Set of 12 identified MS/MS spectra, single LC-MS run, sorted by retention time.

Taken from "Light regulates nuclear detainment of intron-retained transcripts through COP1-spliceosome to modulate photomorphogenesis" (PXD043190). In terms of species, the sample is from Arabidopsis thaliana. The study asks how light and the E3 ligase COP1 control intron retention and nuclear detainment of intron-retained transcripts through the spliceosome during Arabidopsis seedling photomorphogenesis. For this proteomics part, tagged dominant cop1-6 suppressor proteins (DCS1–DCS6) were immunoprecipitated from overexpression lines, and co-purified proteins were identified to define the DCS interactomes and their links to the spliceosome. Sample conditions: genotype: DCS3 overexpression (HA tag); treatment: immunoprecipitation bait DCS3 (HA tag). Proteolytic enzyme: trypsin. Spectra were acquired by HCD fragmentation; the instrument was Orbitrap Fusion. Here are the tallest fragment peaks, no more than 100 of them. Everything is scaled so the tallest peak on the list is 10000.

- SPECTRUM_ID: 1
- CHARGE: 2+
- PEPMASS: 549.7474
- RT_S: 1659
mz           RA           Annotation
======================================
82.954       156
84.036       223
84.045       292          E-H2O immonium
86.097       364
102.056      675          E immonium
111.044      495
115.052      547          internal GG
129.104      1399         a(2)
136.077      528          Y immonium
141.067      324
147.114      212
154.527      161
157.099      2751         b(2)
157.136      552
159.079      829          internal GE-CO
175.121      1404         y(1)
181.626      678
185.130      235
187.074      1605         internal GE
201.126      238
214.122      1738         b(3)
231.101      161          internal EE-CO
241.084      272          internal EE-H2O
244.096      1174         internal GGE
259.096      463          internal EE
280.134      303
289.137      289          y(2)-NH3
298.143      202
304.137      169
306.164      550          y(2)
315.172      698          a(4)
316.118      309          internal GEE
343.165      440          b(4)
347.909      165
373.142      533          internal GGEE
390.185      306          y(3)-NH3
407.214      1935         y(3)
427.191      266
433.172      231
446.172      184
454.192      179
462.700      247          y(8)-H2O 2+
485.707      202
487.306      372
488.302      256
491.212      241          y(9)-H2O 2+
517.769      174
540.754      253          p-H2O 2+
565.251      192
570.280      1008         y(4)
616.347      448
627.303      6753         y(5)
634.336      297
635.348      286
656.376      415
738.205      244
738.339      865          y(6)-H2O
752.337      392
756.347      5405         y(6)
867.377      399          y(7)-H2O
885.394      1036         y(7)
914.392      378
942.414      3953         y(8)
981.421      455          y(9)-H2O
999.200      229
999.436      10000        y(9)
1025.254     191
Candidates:
- VGGEEGYTMR, 99%
Modifications: none
Calculated monoisotopic mass: 1097.4812 Da
Bond coverage: 9 of 9
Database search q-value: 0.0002
Order not shown by the fragments: none

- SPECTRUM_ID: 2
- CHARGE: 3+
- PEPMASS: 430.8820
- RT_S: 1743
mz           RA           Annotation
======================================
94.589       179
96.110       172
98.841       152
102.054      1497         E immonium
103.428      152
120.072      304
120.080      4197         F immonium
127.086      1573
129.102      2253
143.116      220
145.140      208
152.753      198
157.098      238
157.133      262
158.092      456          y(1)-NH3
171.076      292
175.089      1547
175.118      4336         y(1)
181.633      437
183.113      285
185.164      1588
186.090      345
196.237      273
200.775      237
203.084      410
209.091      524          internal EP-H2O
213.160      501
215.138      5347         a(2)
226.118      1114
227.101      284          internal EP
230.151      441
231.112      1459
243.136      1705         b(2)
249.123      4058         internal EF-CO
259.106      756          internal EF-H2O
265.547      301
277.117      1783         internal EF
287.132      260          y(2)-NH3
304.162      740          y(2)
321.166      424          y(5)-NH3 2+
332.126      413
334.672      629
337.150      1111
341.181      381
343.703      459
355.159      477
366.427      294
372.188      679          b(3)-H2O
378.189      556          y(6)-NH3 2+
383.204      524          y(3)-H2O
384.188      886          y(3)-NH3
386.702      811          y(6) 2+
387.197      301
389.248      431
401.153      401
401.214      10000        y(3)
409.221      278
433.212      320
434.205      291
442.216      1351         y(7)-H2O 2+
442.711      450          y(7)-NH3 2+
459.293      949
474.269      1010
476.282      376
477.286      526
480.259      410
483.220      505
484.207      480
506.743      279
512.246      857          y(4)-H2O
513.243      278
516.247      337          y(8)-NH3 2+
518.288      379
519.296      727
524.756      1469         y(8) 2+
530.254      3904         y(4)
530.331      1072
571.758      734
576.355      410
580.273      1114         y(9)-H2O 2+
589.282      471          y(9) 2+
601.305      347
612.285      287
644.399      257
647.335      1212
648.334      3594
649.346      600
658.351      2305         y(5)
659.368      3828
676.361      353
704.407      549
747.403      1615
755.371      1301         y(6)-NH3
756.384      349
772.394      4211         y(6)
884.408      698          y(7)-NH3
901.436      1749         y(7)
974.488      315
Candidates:
- LEFENKEPER, 99%
Modifications: none
Calculated monoisotopic mass: 1289.6252 Da
Bond coverage: 9 of 9
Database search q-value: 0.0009
Order not shown by the fragments: none

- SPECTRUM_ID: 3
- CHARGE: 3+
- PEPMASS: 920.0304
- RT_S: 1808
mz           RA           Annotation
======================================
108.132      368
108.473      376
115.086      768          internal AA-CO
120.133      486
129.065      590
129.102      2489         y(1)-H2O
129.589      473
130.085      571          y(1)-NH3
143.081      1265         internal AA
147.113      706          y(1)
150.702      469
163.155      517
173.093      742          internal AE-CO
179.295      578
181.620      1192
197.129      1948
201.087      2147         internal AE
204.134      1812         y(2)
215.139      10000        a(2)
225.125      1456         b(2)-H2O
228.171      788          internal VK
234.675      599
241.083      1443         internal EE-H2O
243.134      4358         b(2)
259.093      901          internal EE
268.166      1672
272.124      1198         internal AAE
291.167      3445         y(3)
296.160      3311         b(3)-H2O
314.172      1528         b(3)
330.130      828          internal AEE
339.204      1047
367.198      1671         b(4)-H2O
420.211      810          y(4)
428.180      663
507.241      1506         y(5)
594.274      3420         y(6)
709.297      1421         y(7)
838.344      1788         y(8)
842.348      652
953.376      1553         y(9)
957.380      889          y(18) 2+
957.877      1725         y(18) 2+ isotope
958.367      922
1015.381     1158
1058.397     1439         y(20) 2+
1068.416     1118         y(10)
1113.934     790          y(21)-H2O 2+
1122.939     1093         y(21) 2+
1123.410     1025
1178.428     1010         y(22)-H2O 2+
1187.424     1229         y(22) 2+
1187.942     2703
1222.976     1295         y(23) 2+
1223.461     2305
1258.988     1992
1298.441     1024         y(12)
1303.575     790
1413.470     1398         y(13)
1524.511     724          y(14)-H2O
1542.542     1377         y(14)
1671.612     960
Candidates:
- ELAAEESDGSVKEDDDDDEDSSESGK, 99%
Modifications: none
Calculated monoisotopic mass: 2757.0744 Da
Bond coverage: 19 of 25
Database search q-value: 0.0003
Order not shown by the fragments: E1-L2, S7-D8, G9-K12

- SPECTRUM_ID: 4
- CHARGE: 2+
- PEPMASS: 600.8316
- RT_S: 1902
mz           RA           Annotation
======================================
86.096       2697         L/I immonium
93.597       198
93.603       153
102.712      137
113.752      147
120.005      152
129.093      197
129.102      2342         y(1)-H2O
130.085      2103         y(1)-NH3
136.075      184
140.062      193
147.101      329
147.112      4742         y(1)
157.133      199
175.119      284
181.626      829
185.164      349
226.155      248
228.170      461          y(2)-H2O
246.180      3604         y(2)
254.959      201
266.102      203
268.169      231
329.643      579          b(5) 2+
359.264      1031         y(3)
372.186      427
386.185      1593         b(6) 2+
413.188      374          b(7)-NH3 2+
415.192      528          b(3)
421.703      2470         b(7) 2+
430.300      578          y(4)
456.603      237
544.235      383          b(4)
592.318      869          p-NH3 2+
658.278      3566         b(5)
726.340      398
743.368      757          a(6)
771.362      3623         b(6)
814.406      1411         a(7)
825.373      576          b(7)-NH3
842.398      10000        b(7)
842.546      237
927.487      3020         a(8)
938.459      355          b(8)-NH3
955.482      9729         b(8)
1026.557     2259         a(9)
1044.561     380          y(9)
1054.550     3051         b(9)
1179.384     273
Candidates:
- REEENLALVK, 99%
Modifications: none
Calculated monoisotopic mass: 1199.6510 Da
Bond coverage: 8 of 9
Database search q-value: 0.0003
Order not shown by the fragments: none

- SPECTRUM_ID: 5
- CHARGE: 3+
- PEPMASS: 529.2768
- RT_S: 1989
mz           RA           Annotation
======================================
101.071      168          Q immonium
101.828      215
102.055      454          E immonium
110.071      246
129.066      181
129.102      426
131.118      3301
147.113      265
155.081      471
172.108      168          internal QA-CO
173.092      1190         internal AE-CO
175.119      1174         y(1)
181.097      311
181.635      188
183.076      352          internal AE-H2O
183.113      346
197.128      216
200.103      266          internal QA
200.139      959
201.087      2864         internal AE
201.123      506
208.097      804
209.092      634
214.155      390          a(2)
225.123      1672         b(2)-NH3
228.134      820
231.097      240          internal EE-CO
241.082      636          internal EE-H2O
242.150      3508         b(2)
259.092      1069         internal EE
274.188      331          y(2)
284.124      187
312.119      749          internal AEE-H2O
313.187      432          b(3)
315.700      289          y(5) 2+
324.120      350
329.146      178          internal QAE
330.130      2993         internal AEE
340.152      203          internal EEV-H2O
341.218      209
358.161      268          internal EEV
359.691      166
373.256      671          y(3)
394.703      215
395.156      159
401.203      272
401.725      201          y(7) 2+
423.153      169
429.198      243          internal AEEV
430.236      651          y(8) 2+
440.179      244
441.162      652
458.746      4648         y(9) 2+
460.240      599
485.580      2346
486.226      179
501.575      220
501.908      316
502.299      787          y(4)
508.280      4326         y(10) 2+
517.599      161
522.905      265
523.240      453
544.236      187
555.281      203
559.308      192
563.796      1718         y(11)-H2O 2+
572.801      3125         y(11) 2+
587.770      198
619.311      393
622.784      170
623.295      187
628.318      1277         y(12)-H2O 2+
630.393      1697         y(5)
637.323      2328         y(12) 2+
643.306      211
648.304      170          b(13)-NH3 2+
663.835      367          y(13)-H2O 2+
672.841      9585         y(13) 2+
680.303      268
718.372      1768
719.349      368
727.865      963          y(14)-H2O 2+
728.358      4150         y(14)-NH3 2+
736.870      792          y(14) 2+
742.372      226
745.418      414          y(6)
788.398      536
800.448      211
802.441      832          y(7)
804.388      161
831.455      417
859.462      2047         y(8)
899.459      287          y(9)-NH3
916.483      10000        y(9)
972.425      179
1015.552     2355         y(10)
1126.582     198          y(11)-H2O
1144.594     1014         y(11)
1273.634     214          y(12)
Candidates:
- LQAEEVGGGDKEVVR, 99%
Modifications: none
Calculated monoisotopic mass: 1584.8107 Da
Bond coverage: 14 of 14
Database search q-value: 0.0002
Order not shown by the fragments: none

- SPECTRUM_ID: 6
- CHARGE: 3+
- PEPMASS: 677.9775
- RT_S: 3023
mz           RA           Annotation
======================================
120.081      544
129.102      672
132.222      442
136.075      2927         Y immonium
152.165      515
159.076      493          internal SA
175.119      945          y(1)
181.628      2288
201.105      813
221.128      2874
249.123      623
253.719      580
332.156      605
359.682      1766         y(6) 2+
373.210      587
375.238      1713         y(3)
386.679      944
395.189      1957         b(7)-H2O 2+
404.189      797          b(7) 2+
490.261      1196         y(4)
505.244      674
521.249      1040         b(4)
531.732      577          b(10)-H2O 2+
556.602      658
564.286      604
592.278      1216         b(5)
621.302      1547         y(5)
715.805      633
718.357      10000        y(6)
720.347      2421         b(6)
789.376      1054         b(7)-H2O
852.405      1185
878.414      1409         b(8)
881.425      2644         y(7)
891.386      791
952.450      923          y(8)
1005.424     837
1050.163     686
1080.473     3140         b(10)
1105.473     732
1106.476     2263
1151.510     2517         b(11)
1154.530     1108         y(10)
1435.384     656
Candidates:
- RSYNAQSASDAYPMDISR, 99%
Modifications: none
Calculated monoisotopic mass: 2030.9116 Da
Bond coverage: 12 of 17
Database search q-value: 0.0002
Order not shown by the fragments: R1-N4, S9-D10, I16-S17

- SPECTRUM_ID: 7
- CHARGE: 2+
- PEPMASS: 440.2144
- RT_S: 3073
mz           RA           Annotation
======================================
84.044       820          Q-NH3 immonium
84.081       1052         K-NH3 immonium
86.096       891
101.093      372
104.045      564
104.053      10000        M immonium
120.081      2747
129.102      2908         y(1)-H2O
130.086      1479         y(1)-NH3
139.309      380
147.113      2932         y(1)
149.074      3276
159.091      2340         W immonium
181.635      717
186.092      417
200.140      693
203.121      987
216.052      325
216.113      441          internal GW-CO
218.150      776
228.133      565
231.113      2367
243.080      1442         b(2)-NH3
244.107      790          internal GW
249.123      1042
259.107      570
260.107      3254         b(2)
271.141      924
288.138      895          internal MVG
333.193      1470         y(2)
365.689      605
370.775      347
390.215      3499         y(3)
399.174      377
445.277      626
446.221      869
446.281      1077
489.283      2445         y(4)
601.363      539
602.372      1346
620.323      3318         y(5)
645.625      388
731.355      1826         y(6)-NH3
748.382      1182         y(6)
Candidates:
- MQMVGWK, 99%
Modifications: none
Calculated monoisotopic mass: 878.4143 Da
Bond coverage: 6 of 6
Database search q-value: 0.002
Order not shown by the fragments: none

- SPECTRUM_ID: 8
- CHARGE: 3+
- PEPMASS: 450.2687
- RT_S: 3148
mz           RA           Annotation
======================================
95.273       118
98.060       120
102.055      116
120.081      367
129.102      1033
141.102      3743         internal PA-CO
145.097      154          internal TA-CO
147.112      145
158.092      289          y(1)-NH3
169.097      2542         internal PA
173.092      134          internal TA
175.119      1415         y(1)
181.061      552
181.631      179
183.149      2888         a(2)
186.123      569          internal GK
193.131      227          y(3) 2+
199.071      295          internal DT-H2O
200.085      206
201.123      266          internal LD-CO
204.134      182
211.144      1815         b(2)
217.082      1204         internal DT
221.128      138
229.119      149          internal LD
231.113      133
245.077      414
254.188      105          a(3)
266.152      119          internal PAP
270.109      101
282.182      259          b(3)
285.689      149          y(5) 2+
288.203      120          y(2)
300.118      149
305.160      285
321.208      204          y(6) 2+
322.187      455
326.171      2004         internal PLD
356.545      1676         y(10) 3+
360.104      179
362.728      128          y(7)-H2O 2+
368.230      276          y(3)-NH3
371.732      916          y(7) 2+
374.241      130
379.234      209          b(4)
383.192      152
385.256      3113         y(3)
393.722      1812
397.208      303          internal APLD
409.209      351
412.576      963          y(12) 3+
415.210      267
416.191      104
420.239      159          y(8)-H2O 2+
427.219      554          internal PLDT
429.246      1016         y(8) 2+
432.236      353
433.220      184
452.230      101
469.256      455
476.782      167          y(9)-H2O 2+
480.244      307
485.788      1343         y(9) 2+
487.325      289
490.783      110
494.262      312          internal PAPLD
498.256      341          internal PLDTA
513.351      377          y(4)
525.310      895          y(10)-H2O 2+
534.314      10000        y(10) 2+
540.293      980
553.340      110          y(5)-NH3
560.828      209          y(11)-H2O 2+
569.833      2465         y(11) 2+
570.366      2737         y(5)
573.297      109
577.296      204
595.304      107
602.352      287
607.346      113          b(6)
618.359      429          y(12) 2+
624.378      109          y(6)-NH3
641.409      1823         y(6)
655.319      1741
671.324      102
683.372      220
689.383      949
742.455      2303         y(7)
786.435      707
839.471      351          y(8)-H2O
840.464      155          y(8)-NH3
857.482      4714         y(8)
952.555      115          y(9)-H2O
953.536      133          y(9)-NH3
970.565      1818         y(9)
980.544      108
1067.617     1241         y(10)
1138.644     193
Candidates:
- IPAPLDTAGKPLR, 99%
Modifications: none
Calculated monoisotopic mass: 1347.7874 Da
Bond coverage: 12 of 12
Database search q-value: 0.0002
Order not shown by the fragments: none

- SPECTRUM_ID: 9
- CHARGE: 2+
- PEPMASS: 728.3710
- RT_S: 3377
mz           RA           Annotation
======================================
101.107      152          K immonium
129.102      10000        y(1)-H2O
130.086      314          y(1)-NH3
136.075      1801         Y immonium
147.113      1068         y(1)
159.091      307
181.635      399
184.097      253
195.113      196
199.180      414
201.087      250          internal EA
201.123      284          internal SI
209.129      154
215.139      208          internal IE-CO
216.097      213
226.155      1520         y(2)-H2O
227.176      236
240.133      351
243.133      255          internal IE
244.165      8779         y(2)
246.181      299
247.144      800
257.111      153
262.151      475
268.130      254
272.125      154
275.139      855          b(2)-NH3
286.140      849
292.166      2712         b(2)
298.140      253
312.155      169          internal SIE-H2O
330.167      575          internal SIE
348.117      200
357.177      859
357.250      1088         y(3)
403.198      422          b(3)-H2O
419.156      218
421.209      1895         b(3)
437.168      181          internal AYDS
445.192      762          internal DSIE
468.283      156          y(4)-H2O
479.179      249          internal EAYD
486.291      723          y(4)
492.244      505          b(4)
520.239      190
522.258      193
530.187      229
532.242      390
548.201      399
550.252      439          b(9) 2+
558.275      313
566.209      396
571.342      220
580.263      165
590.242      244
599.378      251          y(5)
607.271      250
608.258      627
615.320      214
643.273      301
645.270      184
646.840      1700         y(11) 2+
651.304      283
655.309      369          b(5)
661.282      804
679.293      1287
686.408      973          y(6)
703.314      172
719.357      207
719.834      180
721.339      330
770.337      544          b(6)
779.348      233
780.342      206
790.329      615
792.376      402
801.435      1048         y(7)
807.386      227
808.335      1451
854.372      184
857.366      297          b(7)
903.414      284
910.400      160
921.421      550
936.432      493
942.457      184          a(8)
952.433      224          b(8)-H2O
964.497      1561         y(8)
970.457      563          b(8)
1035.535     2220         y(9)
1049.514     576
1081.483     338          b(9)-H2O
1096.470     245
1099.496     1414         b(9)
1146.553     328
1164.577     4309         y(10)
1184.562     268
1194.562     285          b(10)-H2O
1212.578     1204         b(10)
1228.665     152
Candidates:
- YKEAYDSIEIPK, 99%
Modifications: none
Calculated monoisotopic mass: 1454.7293 Da
Bond coverage: 11 of 11
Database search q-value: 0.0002
Order not shown by the fragments: none

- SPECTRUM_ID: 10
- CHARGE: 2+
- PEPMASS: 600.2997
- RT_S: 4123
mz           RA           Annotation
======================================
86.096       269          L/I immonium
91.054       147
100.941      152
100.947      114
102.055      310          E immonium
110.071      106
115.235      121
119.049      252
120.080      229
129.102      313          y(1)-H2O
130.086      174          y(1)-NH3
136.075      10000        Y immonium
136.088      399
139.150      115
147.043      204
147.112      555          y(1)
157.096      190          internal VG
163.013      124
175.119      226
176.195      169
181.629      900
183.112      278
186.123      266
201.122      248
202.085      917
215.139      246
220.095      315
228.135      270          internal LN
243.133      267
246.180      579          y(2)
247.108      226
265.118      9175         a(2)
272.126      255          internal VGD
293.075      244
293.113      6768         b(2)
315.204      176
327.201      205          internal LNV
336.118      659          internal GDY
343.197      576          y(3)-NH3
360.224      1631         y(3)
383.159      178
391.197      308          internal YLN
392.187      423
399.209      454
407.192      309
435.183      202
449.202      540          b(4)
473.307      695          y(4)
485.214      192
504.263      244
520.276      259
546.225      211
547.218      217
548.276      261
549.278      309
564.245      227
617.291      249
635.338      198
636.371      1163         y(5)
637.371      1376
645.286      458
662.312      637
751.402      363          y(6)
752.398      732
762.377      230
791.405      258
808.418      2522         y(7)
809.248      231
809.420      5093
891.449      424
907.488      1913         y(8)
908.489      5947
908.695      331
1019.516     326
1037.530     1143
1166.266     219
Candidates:
- YEVGDYLNVK, 99%
Modifications: none
Calculated monoisotopic mass: 1198.5870 Da
Bond coverage: 8 of 9
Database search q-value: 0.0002
Order not shown by the fragments: Y1-E2

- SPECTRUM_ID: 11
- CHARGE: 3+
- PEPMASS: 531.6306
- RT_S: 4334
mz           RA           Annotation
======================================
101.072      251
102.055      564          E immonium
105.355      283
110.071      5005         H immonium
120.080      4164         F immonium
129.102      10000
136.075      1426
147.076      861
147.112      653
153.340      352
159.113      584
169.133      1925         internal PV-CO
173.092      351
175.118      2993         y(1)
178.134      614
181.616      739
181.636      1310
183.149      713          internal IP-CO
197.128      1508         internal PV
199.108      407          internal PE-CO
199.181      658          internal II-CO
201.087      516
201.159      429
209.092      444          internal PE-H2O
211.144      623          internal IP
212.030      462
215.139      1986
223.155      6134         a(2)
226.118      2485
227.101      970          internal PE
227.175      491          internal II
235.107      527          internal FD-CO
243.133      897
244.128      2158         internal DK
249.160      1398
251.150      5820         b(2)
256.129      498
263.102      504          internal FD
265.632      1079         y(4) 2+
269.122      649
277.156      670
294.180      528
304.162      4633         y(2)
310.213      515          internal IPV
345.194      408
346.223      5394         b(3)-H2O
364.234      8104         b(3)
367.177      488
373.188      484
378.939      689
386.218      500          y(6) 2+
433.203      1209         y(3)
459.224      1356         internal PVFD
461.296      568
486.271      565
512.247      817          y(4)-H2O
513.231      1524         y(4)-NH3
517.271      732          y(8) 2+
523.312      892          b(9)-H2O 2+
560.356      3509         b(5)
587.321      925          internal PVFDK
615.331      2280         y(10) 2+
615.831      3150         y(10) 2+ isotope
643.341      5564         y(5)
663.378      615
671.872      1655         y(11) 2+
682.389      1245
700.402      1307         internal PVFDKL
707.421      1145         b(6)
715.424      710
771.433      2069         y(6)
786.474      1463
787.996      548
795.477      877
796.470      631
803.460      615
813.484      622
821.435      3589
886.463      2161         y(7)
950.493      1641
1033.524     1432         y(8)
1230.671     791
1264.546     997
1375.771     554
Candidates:
- HIIPVFDKLPEER, 99%
Modifications: none
Calculated monoisotopic mass: 1591.8722 Da
Bond coverage: 10 of 12
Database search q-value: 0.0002
Order not shown by the fragments: H1-I2, P4-V5

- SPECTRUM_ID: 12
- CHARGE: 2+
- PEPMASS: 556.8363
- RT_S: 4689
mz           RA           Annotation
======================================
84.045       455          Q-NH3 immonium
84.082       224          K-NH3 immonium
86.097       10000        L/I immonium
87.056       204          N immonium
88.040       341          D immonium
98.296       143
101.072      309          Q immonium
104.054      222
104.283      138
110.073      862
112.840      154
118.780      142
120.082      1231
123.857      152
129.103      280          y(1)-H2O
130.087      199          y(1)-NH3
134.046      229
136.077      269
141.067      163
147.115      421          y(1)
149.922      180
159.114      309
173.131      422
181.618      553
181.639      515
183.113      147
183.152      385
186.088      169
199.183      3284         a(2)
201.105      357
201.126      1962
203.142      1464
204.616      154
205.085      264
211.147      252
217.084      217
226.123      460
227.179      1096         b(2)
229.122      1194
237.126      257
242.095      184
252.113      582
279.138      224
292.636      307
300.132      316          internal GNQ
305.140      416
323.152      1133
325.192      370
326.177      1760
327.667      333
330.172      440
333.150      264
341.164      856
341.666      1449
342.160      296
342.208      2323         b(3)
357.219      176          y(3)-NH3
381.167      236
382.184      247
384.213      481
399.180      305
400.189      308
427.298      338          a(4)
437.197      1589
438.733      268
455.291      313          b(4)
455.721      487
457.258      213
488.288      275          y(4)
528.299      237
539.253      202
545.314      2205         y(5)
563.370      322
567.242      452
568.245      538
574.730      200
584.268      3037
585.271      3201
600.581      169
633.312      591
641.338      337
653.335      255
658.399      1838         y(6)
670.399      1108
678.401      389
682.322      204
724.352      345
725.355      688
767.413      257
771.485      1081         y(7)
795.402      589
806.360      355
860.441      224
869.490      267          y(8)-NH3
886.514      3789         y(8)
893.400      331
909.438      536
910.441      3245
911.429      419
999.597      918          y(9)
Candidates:
- ILDLLGNQVK, 99%
Modifications: none
Calculated monoisotopic mass: 1111.6601 Da
Bond coverage: 7 of 9
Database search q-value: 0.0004
Order not shown by the fragments: N7-V9